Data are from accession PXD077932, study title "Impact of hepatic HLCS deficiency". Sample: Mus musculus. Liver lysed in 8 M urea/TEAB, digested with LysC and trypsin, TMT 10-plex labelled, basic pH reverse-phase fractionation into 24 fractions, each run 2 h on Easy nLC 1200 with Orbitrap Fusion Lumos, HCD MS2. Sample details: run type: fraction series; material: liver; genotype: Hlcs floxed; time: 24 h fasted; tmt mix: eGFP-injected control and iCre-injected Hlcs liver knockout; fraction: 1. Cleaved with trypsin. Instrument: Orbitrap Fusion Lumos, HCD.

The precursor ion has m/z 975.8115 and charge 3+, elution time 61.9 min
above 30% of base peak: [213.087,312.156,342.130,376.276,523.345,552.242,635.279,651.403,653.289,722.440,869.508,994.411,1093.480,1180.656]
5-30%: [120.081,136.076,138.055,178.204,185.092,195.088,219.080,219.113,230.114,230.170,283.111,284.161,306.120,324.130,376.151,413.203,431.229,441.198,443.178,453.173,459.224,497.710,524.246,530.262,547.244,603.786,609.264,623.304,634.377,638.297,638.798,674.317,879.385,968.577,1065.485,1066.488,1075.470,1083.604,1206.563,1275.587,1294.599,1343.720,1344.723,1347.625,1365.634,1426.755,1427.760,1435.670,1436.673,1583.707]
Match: HGEEVTPEDVLSAAM[Oxidation]YPDVFAQFK[TMT6plex] (99%)
Modifications: oxidation on M15 and a TMT 6/10/11-plex tag on K24 | Elemental formula: C129[13C]4H198N29[15N]O42S | Mass error: +0.7 ppm | Bond coverage: 19 of 23 | Neutral mass: 2924.413 Da | Order not fixed by the main ion series: H1-G2, P7-E8, S12-A14
Marked peaks:
376.28,y1+ +K[TMT6plex]
523.35,y2+ +F
651.40,y3+ +Q
722.44,y4+ +A
869.51,y5+ +F
968.58,y6+ +V
1083.60,y7+ +D
1180.66,y8+ +P
1343.72,y9+ +Y
195.09,b2+ +HG
324.13,b3+ +E
453.17,b4+ +E
552.24,b5+ +V
653.29,b6+ +T
879.39,b8+ +PE
994.41,b9+ +D
497.71,b9++
1093.48,b10+ +V
547.24,b10++
1206.56,b11+ +L
603.79,b11++
1435.67,b14+ +SAA
1275.59,b23++
634.38,y3-NH3+
1426.76,y10-CH4SO+
306.12,b3-H2O+
635.28,b6-H2O+
1075.47,b10-H2O+
638.30,b12-H2O++
524.25,a5+
1065.49,a10+
185.09,int PD-CO
213.09,int PD
219.08,int AM[Oxidation]
219.11,int FA
230.11,int SAA
312.16,int PDV
342.13,int PED
376.15,int YPD
441.20,int PEDV
443.18,int TPED
459.22,int PDVF
530.26,int PDVFA
120.08,immonium F
136.08,immonium Y
230.17,whole tag
638.80,b12-H2O++ iso1
1066.49,a10+ iso1
1344.72,y9+ iso1
1427.76,y10-CH4SO+ iso1
1436.67,b14+ iso1